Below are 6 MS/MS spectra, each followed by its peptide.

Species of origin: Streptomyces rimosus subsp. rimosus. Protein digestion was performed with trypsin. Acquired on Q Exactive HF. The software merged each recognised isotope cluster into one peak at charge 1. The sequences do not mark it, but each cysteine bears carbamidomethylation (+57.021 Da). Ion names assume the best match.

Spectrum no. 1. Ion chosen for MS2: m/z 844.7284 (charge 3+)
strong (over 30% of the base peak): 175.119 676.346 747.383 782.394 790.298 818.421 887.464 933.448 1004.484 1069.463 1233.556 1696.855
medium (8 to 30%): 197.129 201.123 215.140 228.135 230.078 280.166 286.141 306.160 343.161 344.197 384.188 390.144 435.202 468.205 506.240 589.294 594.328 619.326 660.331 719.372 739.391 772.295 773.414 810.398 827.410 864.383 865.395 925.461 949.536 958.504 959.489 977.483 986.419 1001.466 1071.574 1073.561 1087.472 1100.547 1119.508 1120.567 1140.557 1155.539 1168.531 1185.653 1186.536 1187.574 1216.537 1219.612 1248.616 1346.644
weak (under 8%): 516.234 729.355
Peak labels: 175.119 y1 +R, 306.160 y2 +M, 435.202 y3 +E, 506.240 y4 +A, 619.326 y5 +L, 676.346 y6 +G, 747.383 y7 +A, 818.421 y8 +A, 933.448 y9 +D, 1004.484 y10 +A, 1119.508 y11 +D, 1233.556 y12 +N, 1346.644 y13 +L, 286.141 b3 +LGD, 516.234 b5 +ET, 790.298 b8 +GGC, 986.419 b10 +PV, 1087.472 b11 +T, 1186.536 b12 +V, 1216.537 y12-NH3, 772.295 b8-H2O, 1069.463 b11-H2O, 1168.531 b12-H2O, 197.129 int PV, 201.123 int VT, 228.135 int LN, 230.078 int ND, 343.161 int LND
First choice: LGDETGGCPVTVLNDADAAGLAEMR
Conf.: near certain

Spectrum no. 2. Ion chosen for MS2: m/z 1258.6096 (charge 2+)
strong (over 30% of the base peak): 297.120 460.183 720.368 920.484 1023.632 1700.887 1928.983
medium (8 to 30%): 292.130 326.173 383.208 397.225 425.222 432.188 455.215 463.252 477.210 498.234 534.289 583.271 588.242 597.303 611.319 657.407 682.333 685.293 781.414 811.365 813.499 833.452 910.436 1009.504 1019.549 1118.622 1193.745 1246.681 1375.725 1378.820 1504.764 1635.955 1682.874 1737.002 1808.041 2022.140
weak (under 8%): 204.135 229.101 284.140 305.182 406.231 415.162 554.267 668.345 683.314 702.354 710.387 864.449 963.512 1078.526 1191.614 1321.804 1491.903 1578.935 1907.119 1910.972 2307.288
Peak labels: 204.135 y2 +GK, 305.182 y3 +T, 406.231 y4 +T, 463.252 y5 +G, 534.289 y6 +A, 720.368 y7 +W, 833.452 y8 +I, 920.484 y9 +S, 1019.549 y10 +V, 1118.622 y11 +V, 1246.681 y12 +Q, 1375.725 y13 +E, 1504.764 y14 +E, 1700.887 y16 +PV, 1928.983 y18 +PM, 297.120 b3 +(-17.03)-QGQ, 460.183 b4 +Y, 588.242 b5 +Q, 685.293 b6 +P, 702.354 y7-H2O, 1682.874 y16-H2O, 1910.972 y18-H2O, 432.188 a4, 229.101 int PM, 292.130 int QY, 326.173 int PVE, 425.222 int PMPV, 455.215 int PVEE, 477.210 int GQYQ, 554.267 int PMPVE, 583.271 int PVEEQ
First choice: (-17.03)-QGQYQPMPVEEQVVSIWAGTTGK
Conf.: near certain

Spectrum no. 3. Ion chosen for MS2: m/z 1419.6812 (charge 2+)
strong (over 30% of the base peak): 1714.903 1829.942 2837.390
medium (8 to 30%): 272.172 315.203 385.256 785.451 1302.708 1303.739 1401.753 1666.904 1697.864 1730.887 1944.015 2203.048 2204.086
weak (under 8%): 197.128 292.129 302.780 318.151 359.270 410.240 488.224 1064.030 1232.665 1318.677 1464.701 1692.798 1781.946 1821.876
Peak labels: 272.172 y2 +PR, 385.256 y3 +L, 785.451 y7, 1302.708 y12, 1714.903 y16, 1829.942 y17 +D, 1697.864 y16-NH3
First choice: EYDASQW(+15.99)IDPESVATTMLTALDLPR
Conf.: very likely

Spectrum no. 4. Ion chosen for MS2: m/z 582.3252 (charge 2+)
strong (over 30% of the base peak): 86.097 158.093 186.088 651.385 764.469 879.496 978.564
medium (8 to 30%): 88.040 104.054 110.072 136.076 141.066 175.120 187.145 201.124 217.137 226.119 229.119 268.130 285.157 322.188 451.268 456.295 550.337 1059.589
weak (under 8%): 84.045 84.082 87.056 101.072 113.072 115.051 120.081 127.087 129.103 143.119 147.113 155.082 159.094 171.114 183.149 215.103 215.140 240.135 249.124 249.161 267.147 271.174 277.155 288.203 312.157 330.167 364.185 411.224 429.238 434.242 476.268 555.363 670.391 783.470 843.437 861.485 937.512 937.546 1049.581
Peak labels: 175.120 y1 +R, 288.203 y2 +I, 451.268 y3 +Y, 550.337 y4 +V, 651.385 y5 +T, 764.469 y6 +L, 879.496 y7 +D, 978.564 y8 +V, 186.088 b2 +NA, 285.157 b3 +V, 434.242 y3-NH3, 861.485 y7-H2O, 267.147 b3-H2O, 268.130 b3-NH3, 87.056 a1, 158.093 a2, 143.119 int AV-CO, 171.114 int AV, 187.145 int LT-CO, 201.124 int TV, 215.103 int VD, 215.140 int LT, 229.119 int DL, 249.161 int YI-CO, 277.155 int YI, 312.157 int DLT-H2O, 330.167 int DLT, 364.185 int TVY, 429.238 int VDLT, 86.097 L/I immonium, 88.040 D immonium, 136.076 Y immonium
First choice: NAVDLTVYIR
Conf.: near certain

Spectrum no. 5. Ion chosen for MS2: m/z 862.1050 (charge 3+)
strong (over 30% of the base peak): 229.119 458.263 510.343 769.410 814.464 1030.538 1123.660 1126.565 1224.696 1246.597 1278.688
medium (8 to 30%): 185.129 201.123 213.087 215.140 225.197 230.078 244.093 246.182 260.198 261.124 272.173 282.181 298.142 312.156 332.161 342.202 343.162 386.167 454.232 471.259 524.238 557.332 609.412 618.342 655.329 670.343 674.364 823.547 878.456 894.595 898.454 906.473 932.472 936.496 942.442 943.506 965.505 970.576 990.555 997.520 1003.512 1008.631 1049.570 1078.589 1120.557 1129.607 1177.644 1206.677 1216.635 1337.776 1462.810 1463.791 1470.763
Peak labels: 246.182 y2 +VK, 458.263 y4 +PD, 557.332 y5 +V, 769.410 y7 +PD, 932.472 y8 +Y, 1003.512 y9 +A, 1246.597 y12 +GAD, 185.129 b2 +AI, 670.343 b7, 898.454 b9 +LD, 997.520 b10 +V, 1126.565 b11 +E, 655.329 y6-NH3, 244.093 int GAD, 312.156 int PDV, 332.161 int AYP, 342.202 int ILD, 343.162 int VGAD, 524.238 int PDVPD
First choice: AILDAADLDVELVGADAYPDVPDVK
Conf.: near certain

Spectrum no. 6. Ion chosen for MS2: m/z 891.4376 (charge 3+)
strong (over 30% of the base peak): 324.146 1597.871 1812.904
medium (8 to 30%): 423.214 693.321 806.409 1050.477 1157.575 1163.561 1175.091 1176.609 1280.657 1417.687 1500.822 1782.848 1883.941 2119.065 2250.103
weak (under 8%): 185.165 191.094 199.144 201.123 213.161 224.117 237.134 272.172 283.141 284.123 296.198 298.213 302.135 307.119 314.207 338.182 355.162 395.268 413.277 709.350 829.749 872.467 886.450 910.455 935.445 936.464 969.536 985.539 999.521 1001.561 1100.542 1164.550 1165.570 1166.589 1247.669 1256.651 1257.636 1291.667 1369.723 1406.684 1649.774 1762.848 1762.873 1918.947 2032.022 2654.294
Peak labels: 338.182 y2 +YR, 693.321 y5 +PEE, 806.409 y6 +L, 935.445 y7 +E, 1050.477 y8 +D, 1163.561 y9 +L, 1291.667 y10 +K, 1406.684 y11 +D, 1649.774 y13 +NE, 1762.848 y14 +L, 1918.947 y16 +GV, 2032.022 y17 +L, 2119.065 y18 +S, 2250.103 y19 +M, 1175.091 y20²⁺ +V, 324.146 b2 +WH, 423.214 b3 +V, 910.455 b8, 1166.589 y20-NH3²⁺
First choice: WHVMSLGVLNEDKLDELPEEYR
Conf.: near certain